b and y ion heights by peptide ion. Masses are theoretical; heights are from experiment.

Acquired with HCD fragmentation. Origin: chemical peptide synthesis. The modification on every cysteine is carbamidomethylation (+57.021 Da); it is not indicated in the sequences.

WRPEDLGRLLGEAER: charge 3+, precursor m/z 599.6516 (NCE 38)
175.119   430 y1
281.135   20 y5++
304.162   20 y2
343.188   250 b2
375.199   160 y3
500.780   30 y9++
504.241   30 y4
505.762   110 b8++
557.322   999 y10++
561.263   330 y5
569.283   60 b4
614.836   120 y11++
618.846   20 b10++
647.357   40 b11++
674.347   220 y6
679.357   50 y12++
684.310   519 b5
711.878   200 b12++
727.884   769 y13++
747.397   70 b13++
787.431   180 y7
797.394   60 b6
811.918   120 b14++
854.416   40 b7

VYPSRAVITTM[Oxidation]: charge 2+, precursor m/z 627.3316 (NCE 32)
166.053   999 y1
263.139   190 b2
267.101   579 y2
368.149   200 y3
481.233   50 y4
496.266   170 y9++
577.797   10 y10++
603.325   30 b5
674.362   60 b6
773.430   200 b7
886.515   290 b8
894.471   60 y8
987.562   130 b9
991.524   949 y9
1088.610   80 b10
1154.587   20 y10

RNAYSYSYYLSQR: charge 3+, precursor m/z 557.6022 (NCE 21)
175.119   50 y1
252.150   80 y4++
296.646   20 b5++
303.178   90 y2
333.682   250 y5++
342.188   20 b3
378.177   30 b6++
390.210   799 y3
415.214   190 y6++
421.693   190 b7++
458.730   90 y7++
503.225   70 b8++
503.294   999 y4
505.252   80 b4
540.261   40 y8++
584.757   170 b9++
592.284   270 b5
641.299   60 b10++
666.357   989 y5
684.815   30 b11++
755.347   350 b6
829.420   350 y6
842.379   460 b7
916.452   220 y7
1005.442   559 b8
1079.516   10 y8
1168.506   160 b9

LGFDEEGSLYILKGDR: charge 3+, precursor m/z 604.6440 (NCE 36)
171.113   220 b2
175.119   440 y1
290.146   40 y2
318.181   40 b3
347.167   539 y3
351.219   50 y6++
432.751   170 y7++
433.208   50 b4
475.262   599 y4
489.293   90 y8++
532.809   80 y9++
561.319   250 y10++
588.346   999 y5
625.841   170 y11++
690.362   140 y12++
701.430   779 y6
747.875   210 y13++
821.410   20 y14++
835.347   10 b8
849.920   70 y15++
864.494   979 y7
977.578   310 y8
1064.610   190 y9
1121.631   569 y10
1250.674   240 y11
1379.717   40 y12
1494.743   20 y13

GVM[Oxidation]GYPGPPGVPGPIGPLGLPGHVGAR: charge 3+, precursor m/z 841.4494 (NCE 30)
157.097   30 b2
175.119   40 y1
303.178   100 y3
304.133   170 b3
347.193   230 y7++
361.154   220 b4
402.246   50 y4
524.217   220 b5
537.314   90 y11++
539.305   30 y5
565.825   120 y12++
670.893   80 y14++
678.292   40 b7
693.379   999 y7
747.931   679 y16++
806.463   90 y8
863.485   210 y9
923.028   709 y20++
951.539   100 y21++
1000.065   939 y22++
1028.487   200 b11
1073.621   270 y11
1130.643   380 y12
1182.561   50 b13
1340.780   40 y14
1397.801   40 y15
1494.854   629 y16

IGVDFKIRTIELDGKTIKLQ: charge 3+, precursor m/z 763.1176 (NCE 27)
147.076   999 y1
260.160   500 y2
750.925   999 b13++
843.483   500 b15++
1009.586   500 y17++
1014.596   500 b18++
1071.138   500 b19++

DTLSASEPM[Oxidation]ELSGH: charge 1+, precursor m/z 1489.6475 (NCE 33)
156.077   136 y1
213.098   102 y2
217.082   23 b2
300.130   272 y3
330.166   23 b3
413.214   193 y4
417.198   68 b4
488.235   45 b5
542.257   182 y5
575.267   34 b6
689.292   45 y6
786.345   999 y7
915.388   45 y8
948.398   23 b9
1002.420   102 y9
1073.457   45 y10
1160.489   34 y11

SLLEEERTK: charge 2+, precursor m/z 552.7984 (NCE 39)
147.113   40 y1
201.123   999 b2
248.160   70 y2
314.207   90 b3
331.677   20 y5++
396.198   50 y6++
404.262   220 y3
443.250   10 b4
452.740   170 y7++
509.282   20 y8++
533.304   430 y4
662.347   569 y5
791.389   829 y6
904.473   689 y7

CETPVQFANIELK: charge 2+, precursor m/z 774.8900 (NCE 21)
147.113   55 y1
260.197   83 y2
290.081   500 b2
389.239   111 y3
391.128   916 b3
502.324   28 y4
579.830   278 y10++
587.249   111 b5
616.366   83 y5
630.353   389 y11++
687.404   139 y6
715.308   83 b6
834.472   194 y7
862.376   83 b7
933.413   28 b8
962.531   194 y8
1061.599   28 y9
1158.652   999 y10
1160.541   55 b10
1259.699   278 y11
1289.583   28 b11
1402.667   28 b12